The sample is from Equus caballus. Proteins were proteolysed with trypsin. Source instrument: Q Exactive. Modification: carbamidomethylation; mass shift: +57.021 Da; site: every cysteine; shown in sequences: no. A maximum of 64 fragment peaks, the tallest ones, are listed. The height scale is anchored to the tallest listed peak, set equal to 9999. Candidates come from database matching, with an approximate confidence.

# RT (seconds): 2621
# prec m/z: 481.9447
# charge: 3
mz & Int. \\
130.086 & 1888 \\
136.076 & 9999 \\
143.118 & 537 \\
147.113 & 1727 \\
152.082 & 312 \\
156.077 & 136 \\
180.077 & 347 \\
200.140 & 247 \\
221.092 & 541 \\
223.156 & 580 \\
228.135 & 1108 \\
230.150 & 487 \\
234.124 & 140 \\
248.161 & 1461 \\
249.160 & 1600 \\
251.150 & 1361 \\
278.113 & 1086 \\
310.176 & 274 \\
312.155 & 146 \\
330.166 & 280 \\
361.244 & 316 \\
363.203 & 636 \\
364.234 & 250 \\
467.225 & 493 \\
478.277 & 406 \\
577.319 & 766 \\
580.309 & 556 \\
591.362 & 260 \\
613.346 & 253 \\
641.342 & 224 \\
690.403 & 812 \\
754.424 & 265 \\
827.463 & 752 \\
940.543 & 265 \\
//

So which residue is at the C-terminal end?
K, that is, lysine.

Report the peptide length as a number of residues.
Number of residues: 13.

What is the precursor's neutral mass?
In daltons, 1442.812, from (m/z − 1.00728) × 3.

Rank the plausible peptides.
#1 IYGGILHLSEITK: almost certain, 99%

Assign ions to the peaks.
147.11: y_1 | 248.16: y_2 | 361.24: y_3 | 577.32: y_5 | 690.40: y_6 | 827.46: y_7 | 940.54: y_8 | 754.42: b_7 | 130.09: y_1-NH3 | 230.15: y_2-H2O | 249.16: a_2 | 221.09: int. YG | 223.16: int. LH-CO | 228.14: int. GGI | 251.15: int. LH | 278.11: int. YGG | 312.16: int. LSE-H2O | 330.17: int. LSE | 364.23: int. ILH | 467.23: int. HLSE | 136.08: imm Y

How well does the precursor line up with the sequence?
Error in ppm: -0.7 (calculated m/z 481.9450).